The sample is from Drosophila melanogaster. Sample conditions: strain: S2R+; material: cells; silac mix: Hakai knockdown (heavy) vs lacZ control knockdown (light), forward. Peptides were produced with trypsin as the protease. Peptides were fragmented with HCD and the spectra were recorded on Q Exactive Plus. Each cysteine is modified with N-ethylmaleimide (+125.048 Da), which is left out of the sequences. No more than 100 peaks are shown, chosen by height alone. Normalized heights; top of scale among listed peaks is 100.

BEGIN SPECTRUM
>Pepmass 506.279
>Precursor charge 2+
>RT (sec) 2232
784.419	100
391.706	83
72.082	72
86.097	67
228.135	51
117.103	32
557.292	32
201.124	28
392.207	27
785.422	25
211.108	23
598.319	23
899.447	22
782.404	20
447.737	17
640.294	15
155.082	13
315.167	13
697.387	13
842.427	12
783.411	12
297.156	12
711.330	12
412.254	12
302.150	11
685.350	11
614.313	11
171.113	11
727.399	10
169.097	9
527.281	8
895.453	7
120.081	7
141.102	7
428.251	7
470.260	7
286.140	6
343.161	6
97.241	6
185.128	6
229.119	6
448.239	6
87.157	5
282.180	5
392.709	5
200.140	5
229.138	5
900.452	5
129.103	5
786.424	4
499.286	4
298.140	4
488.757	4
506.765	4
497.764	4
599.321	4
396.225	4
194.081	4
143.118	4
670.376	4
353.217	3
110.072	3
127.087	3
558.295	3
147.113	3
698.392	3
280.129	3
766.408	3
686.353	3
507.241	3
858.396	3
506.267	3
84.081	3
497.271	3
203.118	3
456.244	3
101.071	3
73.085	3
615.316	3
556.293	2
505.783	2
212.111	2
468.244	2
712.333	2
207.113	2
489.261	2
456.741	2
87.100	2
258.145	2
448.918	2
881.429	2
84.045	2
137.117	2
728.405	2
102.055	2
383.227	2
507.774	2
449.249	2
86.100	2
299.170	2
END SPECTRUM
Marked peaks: 185.128 -> y1, 299.170 -> y2, 412.254 -> y3, 527.281 -> y4, 598.319 -> y5, 697.387 -> y6, 784.419 -> y7, 228.135 -> b2, 315.167 -> b3, 766.408 -> y7-H2O, 895.453 -> y8-NH3, 447.737 -> y8-H2O²⁺, 211.108 -> b2-NH3, 297.156 -> b3-H2O, 298.140 -> b3-NH3, 396.225 -> b4-H2O, 468.244 -> b5-NH3, 200.140 -> a2, 497.271 -> prec-H2O²⁺, 497.764 -> prec-NH3²⁺, 143.118 -> internal VA-CO, 171.113 -> internal VA, 201.124 -> internal DL-CO, 229.119 -> internal DL, 258.145 -> internal SVA, 286.140 -> internal VAD, 343.161 -> internal DLN, 72.082 -> imm V, 84.045 -> imm Q-NH3, 86.097 -> imm L/I, 101.071 -> imm Q, 73.085 -> imm V 13C, 87.100 -> imm L/I 13C, 212.111 -> b2-NH3 13C, 229.138 -> b2 13C, 448.239 -> y8-H2O²⁺ 13C, 599.321 -> y5 13C, 698.392 -> y6 13C, 785.422 -> y7 13C, 786.424 -> y7 13C2
Ranked matches:
- VQSVADLNR(+10.01) (prob. 0.99)
Modified residues: a heavy SILAC label on R9; Monoisotopic mass: 1010.5384 Da; Matched intensity: 54%; Bonds covered: 7 of 8; Protein's organism: Drosophila melanogaster; Measured neutral mass: 1010.543 Da; Order not fixed by the main ion series: V1-Q2